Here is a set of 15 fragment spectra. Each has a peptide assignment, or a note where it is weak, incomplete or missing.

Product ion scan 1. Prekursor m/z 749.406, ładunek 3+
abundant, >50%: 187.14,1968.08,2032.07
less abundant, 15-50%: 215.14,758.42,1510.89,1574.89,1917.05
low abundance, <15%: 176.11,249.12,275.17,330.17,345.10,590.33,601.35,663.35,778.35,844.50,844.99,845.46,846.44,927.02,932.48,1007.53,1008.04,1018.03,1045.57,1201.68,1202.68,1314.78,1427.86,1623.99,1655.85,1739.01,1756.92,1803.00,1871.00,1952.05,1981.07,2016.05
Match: FTQLTVIGHSEGSLIGM[Oxidation]IAGAK (confidence 45%) or something else (confidence 55%)
Ions assigned:
- b2, 249.12
- y3, 275.17
- y7, 663.35
- y17, 1655.85
- y18, 1756.92
- y20-NH3, 1981.07

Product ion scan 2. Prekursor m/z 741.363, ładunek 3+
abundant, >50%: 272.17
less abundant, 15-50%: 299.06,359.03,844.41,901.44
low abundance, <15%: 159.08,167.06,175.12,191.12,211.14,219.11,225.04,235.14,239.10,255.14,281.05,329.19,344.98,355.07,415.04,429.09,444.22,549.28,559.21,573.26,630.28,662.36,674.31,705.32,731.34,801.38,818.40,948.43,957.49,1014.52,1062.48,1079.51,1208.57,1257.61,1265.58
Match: none found

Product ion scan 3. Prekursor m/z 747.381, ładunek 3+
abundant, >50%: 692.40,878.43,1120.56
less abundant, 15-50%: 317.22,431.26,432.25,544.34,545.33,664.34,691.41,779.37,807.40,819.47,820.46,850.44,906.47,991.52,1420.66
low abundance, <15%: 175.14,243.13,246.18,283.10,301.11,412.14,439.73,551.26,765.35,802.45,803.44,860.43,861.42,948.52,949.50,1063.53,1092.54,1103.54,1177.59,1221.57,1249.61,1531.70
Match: NGIWYLTFTPDADASANGVVK via the M+1 peak (confidence 30%) or NGIWYLTFTPDADASAN[Deamidated]GVVK (confidence 10%) or FDAAGIVLEFNAEKNEMTLK (confidence 5%) or something else (confidence 55%)
Ions assigned (first sequence):
- y2, 246.18
- y9, 860.43

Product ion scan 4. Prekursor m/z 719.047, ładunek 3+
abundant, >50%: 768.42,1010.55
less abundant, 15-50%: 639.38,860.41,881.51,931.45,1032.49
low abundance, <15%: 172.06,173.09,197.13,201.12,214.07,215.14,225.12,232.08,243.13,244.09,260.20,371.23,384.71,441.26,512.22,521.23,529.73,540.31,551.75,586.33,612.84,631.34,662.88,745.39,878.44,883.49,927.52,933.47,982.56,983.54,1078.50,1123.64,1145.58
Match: [Formyl]-RIELVELEITADNNEQIK (confidence 60%) or something else (confidence 40%)
Ions assigned:
- int TA, 173.09
- int IT-H2O, 197.13
- int IT, 215.14
- int IE-H2O, 225.12
- int IE, 243.13
- int NE, 244.09
- y2, 260.20
- y3-NH3, 371.23
- b6++, 384.71
- b7++, 441.26
- b4, 540.31
- b10++, 612.84
- y5, 631.34
- b5, 639.38
- y6, 745.39
- b6, 768.42
- y7, 860.41
- b7, 881.51
- y8, 931.45
- a8, 982.56
- b8, 1010.55
- y9, 1032.49
- b9, 1123.64
- y10, 1145.58

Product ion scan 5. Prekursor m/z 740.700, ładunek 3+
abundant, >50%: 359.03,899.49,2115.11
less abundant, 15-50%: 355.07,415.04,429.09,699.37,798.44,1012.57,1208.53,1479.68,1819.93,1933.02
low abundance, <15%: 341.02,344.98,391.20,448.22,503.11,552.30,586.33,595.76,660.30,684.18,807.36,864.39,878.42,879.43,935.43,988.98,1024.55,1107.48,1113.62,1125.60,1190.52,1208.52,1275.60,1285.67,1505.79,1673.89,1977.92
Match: KDFPD[Carbamidomethyl]FGAGDTITVFYEIK (confidence 40%) or KD[Carbamidomethyl]FPDFGAGDTITVFYEIK (confidence 15%) or [Carbamidomethyl]-KDFPDFGAGDTITVFYEIK (confidence 10%) or K[Carbamidomethyl]DFPDFGAGDTITVFYEIK (confidence 5%) or something else (confidence 30%)
Ions assigned (first sequence):
- b3, 391.20
- y4, 552.30
- b11-H2O++, 595.76
- b5, 660.30
- y5, 699.37
- y6, 798.44
- b6, 807.36
- b7, 864.39
- y7, 899.49
- b8, 935.43
- y17++, 988.98
- y8, 1012.57
- b10, 1107.48
- y9, 1113.62
- b11-H2O, 1190.52
- b11, 1208.52
- y11, 1285.67

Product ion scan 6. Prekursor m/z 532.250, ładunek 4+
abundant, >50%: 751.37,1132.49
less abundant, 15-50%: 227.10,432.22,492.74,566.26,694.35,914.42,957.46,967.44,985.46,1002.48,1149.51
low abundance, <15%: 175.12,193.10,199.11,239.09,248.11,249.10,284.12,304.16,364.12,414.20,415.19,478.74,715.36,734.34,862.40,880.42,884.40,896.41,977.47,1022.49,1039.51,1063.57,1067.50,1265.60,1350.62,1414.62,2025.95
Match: QHDFFK[Carbamidomethyl]SAMPEGYVQER (confidence 20%) or QHD[Carbamidomethyl]FFKSAMPEGYVQER (confidence 10%) or QHDFFKSAM[Carbamidomethyl]PEGYVQER (confidence 5%) or something else (confidence 65%)
Ions assigned (first sequence):
- y1, 175.12
- int PE-CO, 199.11
- int PE, 227.10
- b2-H2O, 248.11
- b2-NH3, 249.10
- int PEG, 284.12
- y2, 304.16
- b3-NH3, 364.12
- y3-NH3, 415.19
- y3, 432.22
- b9-H2O++, 566.26
- y5, 694.35
- y6-NH3, 734.34
- y6, 751.37
- y7-H2O, 862.40
- y7, 880.42
- y8, 977.47
- b9-NH3, 1132.49
- b9, 1149.51
- b12-H2O, 1414.62

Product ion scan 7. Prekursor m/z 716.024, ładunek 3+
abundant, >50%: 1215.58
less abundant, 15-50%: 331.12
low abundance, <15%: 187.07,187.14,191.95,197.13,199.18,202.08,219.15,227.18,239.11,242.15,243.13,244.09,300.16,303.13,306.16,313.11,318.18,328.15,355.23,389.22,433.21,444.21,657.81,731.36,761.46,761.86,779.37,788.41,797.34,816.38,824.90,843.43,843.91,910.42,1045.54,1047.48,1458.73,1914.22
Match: SGGEIQLFVPAHLGYGSN[Deamidated]GNK (confidence 95%)
Molecular formula: C95H144N26O31; Calculated mass: 2145.0491 Da; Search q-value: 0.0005; Protein match: Peptidyl-prolyl cis-trans isomerase (SAMN05444388_102578, A0A1M5JKE0); Taxon: Flavobacterium johnsoniae
Ions assigned:
- int GE, 187.07
- int VP, 197.13
- b3, 202.08
- int IQ, 242.15
- int EI, 243.13
- int GGE, 244.09
- int GEI, 300.16
- a4, 303.13
- int PAH, 306.16
- b4-H2O, 313.11
- y3, 318.18
- b4, 331.12
- int IQL, 355.23
- int QLF, 389.22
- y4, 433.21
- b5, 444.21
- y14++, 731.36
- y15-NH3++, 779.37
- y8, 797.34
- y16-NH3++, 843.43
- y9, 910.42
- y10, 1047.48
- y12, 1215.58

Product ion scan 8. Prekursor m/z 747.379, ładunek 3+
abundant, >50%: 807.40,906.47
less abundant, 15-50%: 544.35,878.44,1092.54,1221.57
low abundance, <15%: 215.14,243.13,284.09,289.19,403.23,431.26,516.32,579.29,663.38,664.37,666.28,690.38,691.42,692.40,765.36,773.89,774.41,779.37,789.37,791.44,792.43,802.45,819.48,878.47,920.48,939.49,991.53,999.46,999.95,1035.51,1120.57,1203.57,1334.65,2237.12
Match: unidentified

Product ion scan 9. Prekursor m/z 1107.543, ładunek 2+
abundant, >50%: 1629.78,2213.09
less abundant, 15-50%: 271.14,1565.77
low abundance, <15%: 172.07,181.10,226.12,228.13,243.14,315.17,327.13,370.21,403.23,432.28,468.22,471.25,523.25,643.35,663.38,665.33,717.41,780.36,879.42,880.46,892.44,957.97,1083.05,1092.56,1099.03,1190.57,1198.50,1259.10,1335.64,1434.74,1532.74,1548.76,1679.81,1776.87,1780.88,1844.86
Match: GNVVTNPGD[Carbamidomethyl]LM[Oxidation]YYGIDATIK (confidence 70%) or something else (confidence 30%)
Ions assigned:
- b2, 172.07
- a3, 243.14
- b3, 271.14
- int VTN, 315.17
- int PGD[Carbamidomethyl], 327.13
- b4, 370.21
- y4, 432.28
- b5, 471.25
- b7-NH3, 665.33
- y7, 717.41
- y8, 880.46
- p-NH3++, 1099.03
- y10, 1190.57
- y13, 1532.74
- y14-CH4SO, 1565.77
- y14, 1629.78
- y16, 1844.86

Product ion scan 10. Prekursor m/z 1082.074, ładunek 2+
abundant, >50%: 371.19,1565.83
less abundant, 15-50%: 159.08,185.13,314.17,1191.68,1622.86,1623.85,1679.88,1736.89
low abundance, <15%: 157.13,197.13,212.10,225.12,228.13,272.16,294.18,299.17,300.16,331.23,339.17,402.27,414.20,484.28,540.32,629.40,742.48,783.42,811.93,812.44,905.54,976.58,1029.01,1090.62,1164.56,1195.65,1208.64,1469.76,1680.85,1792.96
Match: AIE[Carbamidomethyl]INPNYTNAYLNLAALK (confidence 85%) or something else (confidence 15%)
Molecular formula: C98H155N25O30; Calculated mass: 2162.1372 Da; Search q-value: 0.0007
Ions assigned:
- a2, 157.13
- b2, 185.13
- int NP, 212.10
- int IN, 228.13
- int IE[Carbamidomethyl]-CO, 272.16
- int NLA, 299.17
- int IE[Carbamidomethyl], 300.16
- y3, 331.23
- b3, 371.19
- y4, 402.27
- int E[Carbamidomethyl]IN, 414.20
- b4, 484.28
- y6, 629.40
- y7, 742.48
- y14++, 783.42
- y8, 905.54
- y9, 976.58
- y10, 1090.62
- y11, 1191.68
- y14, 1565.83
- y15, 1679.88
- y16, 1792.96

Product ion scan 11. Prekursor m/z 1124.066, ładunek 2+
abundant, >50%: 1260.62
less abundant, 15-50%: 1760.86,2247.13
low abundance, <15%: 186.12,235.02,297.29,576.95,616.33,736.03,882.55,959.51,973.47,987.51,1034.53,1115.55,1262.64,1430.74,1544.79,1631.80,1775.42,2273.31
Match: [Carbamidomethyl]-TTVKESNGLPEGTYYYIVR (confidence 30%) or TTVK[Carbamidomethyl]ESNGLPEGTYYYIVR (confidence 10%) or something else (confidence 60%)
Ions assigned (first sequence):
- b5, 616.33
- y7-H2O, 959.51
- b9, 987.51
- y8, 1034.53
- p-NH3++, 1115.55
- y10, 1260.62
- y12, 1430.74
- y13, 1544.79
- y14, 1631.80
- y15, 1760.86
- p, 2247.13

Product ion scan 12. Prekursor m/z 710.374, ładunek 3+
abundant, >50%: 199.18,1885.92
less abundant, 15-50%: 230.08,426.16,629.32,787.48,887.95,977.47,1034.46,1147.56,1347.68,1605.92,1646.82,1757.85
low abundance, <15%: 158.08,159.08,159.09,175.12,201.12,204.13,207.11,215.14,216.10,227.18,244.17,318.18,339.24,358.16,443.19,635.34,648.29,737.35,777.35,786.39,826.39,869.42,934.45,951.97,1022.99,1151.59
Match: IIQQE[Carbamidomethyl]ISLIEKENSENGK (confidence 70%) or something else (confidence 30%)
Ions assigned:
- a2, 199.18
- int IS, 201.12
- y2, 204.13
- b2, 227.18
- y3, 318.18
- int QQE[Carbamidomethyl], 443.19
- y6, 648.29
- y15++, 887.95
- y16++, 951.97
- y9, 1034.46
- y10, 1147.56
- y12, 1347.68
- y14, 1646.82
- y15-NH3, 1757.85
- y16-NH3, 1885.92

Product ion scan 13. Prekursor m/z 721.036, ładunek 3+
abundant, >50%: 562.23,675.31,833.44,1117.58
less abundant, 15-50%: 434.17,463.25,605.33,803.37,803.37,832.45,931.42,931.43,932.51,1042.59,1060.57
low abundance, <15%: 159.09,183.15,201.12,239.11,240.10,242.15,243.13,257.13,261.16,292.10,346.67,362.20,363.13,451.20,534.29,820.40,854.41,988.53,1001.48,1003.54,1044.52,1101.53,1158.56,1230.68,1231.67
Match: [Carbamidomethyl]-M[Oxidation]SAAQLQQIGGAVLDAATTNK (confidence 75%) or something else (confidence 25%)
Ions assigned:
- int QL, 242.15
- int QQ, 257.13
- y2, 261.16
- b2, 292.10
- y3, 362.20
- b3, 363.13
- b4, 434.17
- y4, 463.25
- y5, 534.29
- b5, 562.23
- y6, 605.33
- b6, 675.31
- b7, 803.37
- y8, 833.44
- b8, 931.43
- y9, 932.51
- y10, 1003.54
- b9, 1044.52
- y11, 1060.57
- b10, 1101.53
- y12, 1117.58
- b11, 1158.56
- y13, 1230.68

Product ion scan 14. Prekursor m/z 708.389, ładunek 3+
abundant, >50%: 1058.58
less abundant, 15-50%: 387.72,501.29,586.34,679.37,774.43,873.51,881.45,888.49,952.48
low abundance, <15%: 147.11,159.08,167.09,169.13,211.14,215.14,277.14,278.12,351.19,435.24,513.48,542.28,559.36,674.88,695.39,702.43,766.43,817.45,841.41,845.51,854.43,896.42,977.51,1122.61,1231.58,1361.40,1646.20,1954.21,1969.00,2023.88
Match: [Carbamidomethyl]-HRPVGLGVQGLADAFIM[Oxidation]LR (confidence 50%) or H[Carbamidomethyl]RPVGLGVQGLADAFIM[Oxidation]LR (confidence 25%) or something else (confidence 25%)
Ions assigned (first sequence):
- a1, 167.09
- b2, 351.19
- b7++, 387.72
- y3, 435.24
- b9++, 501.29
- b11++, 586.34
- b13++, 679.37
- y5, 695.39
- y6-CH4SO, 702.43
- y6, 766.43
- b7, 774.43
- y7-CH4SO, 817.45
- a8, 845.51
- b8, 873.51
- y7, 881.45
- y8-CH4SO, 888.49
- y8, 952.48
- b10, 1058.58
- y10, 1122.61

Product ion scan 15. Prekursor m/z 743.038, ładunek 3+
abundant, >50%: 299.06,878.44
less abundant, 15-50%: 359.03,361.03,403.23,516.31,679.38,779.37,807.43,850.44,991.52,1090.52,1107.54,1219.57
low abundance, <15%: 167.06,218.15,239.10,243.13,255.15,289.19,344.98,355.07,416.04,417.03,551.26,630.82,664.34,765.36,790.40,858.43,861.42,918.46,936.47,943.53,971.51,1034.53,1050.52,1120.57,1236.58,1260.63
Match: IDVFKDMISGLTEDSKNDAK via the M+1 peak (confidence 40%) or something else (confidence 60%)
Ions assigned:
- y2, 218.15
- y10, 1120.57

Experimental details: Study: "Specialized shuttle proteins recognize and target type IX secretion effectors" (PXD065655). Sample: Flavobacterium johnsoniae. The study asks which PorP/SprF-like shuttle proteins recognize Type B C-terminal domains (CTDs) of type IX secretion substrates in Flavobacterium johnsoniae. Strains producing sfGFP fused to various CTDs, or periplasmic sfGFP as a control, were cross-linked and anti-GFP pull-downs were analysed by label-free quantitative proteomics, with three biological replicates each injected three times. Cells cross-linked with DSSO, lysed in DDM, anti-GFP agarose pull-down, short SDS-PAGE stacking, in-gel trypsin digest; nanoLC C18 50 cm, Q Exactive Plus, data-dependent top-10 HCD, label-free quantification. The protease here was trypsin. The spectra were recorded on Q Exactive Plus. Where isotope peaks gave a fragment's charge, it was converted to its singly charged m/z.